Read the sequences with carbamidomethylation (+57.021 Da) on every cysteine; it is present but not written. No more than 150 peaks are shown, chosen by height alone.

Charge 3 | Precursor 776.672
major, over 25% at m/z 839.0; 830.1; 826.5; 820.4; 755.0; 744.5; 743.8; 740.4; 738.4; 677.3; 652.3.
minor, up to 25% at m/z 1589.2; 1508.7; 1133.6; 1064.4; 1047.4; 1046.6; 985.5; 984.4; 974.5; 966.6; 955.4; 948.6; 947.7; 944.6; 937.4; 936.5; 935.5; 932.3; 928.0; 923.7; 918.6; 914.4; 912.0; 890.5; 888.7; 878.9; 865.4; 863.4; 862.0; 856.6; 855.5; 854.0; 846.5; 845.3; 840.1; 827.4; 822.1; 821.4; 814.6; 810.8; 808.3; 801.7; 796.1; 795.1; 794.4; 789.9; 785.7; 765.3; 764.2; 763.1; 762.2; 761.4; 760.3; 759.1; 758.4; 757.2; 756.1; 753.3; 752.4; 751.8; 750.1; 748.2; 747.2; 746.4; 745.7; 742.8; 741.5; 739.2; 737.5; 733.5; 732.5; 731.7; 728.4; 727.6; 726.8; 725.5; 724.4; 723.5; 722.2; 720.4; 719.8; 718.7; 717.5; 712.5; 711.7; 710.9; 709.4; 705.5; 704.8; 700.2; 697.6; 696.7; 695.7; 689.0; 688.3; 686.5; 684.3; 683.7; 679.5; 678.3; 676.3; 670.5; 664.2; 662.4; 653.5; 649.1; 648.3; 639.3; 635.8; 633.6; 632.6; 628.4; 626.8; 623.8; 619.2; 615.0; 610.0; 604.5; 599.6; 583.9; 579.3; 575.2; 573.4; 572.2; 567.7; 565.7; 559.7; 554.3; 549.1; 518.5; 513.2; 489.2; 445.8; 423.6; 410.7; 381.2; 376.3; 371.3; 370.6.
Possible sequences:
1. GRS[Phospho]PAQSVSGGS[Phospho]LEDPAPVNSR [75%]
2. GRS[Phospho]PAQSVS[Phospho]GGSLEDPAPVNSR [15%]
Neutral mass: 2326.994 Da
Matched peaks for the first candidate: 376.3 (y3 +NSR); 572.2 (y5 +PV); 740.4 (y7 +PA); 855.5 (y8 +D); 984.4 (y9 +E); 733.5 (y14^2); 826.5 (y16^2 +SV); 381.2 (b3 +GRS[Phospho]); 677.3 (b6 +PAQ); 764.2 (b7 +S); 863.4 (b8 +V); 1064.4 (b11 +SGG); 737.5 (b14^2 +S[Phospho]LE); 795.1 (b15^2 +D); 652.3 (y12-H2O^2); 579.3 (b6-H3PO4); 1046.6 (b11-H2O); 688.3 (b14-H3PO4^2); 728.4 (b14-H2O^2); 794.4 (b16-H3PO4^2); 830.1 (b17-H3PO4^2); 918.6 (b18-H2O^2); 743.8 (p-H3PO4^3); 573.4 (y5 M+1); 678.3 (b6 M+1); 741.5 (y7 M+1); 856.6 (y8 M+1); 985.5 (y9 M+1); 1047.4 (b11-H2O M+1)

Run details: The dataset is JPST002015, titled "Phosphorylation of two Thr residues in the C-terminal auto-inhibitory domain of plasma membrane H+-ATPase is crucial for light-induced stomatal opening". Derived from Arabidopsis thaliana. Conditions of this sample: material: guard cell protoplasts; extract: phosphopeptides (HAMMOC enrichment). Proteins were proteolysed with trypsin. What were the spectra measured on? LTQ Orbitrap. Fragment tolerance: 0.5 m/z.